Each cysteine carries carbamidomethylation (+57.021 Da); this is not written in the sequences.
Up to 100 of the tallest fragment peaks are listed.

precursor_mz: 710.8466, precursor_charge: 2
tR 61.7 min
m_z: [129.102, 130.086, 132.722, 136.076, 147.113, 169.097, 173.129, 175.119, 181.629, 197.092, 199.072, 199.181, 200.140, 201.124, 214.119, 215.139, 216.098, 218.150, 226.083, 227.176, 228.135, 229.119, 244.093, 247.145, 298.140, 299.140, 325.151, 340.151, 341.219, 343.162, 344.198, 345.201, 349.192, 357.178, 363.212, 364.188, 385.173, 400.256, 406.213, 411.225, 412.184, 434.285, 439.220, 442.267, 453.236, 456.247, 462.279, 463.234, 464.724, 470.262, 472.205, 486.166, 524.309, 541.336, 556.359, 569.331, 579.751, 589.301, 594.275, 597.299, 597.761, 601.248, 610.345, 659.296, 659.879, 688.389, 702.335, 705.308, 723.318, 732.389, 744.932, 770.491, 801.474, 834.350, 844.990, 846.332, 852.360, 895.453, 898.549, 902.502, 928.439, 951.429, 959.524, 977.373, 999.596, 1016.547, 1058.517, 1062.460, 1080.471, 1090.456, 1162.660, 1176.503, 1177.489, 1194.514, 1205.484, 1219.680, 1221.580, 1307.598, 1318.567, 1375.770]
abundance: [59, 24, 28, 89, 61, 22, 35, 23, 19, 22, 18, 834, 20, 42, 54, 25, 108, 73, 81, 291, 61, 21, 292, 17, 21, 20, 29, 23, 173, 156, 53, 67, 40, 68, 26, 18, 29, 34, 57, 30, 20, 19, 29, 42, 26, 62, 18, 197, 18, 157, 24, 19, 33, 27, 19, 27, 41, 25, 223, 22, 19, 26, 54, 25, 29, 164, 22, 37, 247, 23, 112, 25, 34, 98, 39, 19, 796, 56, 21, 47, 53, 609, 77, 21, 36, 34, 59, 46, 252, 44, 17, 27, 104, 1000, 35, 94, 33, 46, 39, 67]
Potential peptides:
1) LINEVEEMGGMAK, 0.99
Modifications: none
Calculated mass: 1419.6738 Da
Mass error: +3.4 ppm
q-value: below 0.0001
Residues whose order the peaks leave open: none
Peak identities: {"y11": 1194.514, "a2": 199.181, "y8": 852.360, "y9": 951.429, "int(NE)": 244.093, "b2": 227.176, "y10": 1080.471, "y7": 723.318, "y6": 594.275, "y5": 463.234, "b3": 341.219, "b4": 470.262, "int(NEV)": 343.162, "int(NE-CO)": 216.098, "y11-NH3": 1177.489, "y8-H2O": 834.350, "int(NE-H2O)": 226.083, "y2": 218.150, "int(INE)": 357.178, "int(INEV)": 456.247, "y1": 147.113, "int(IN)": 228.135, "y1-H2O": 129.102, "y4": 406.213, "y12": 1307.598, "y10-H2O": 1062.460, "y2-NH3": 201.124, "a4": 442.267, "y3": 349.192, "y7-H2O": 705.308, "int(NEV-H2O)": 325.151, "b5": 569.331, "y11-H2O": 1176.503, "a5": 541.336, "b4-NH3": 453.236, "y1-NH3": 130.086, "int(NEVE)": 472.205, "precursor-NH3^2": 702.335, "int(EV)": 229.119, "y2-H2O": 200.140, "y11^2": 597.761}

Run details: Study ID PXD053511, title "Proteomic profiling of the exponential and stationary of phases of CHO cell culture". The sample is from Cricetulus griseus. A non-antibody-producing CHO-K1GS cell line was grown in shake flasks to compare the proteome of exponential and stationary growth phases. Cells were harvested at 96 h (exponential, n = 4 flasks) and at 168 h (stationary, n = 4 flasks) after seeding. Sample details: strain: CHO-K1GS (non-antibody producing); material: cell pellet; medium: CD FortiCHO with 4 mM L-glutamine; treatment: cycloheximide before harvest; dose: 100 µg/ml for 5 min; time: 96 h (exponential phase). Proteolytic enzyme: trypsin. Fragmentation was carried out by HCD, with Orbitrap Eclipse as the instrument.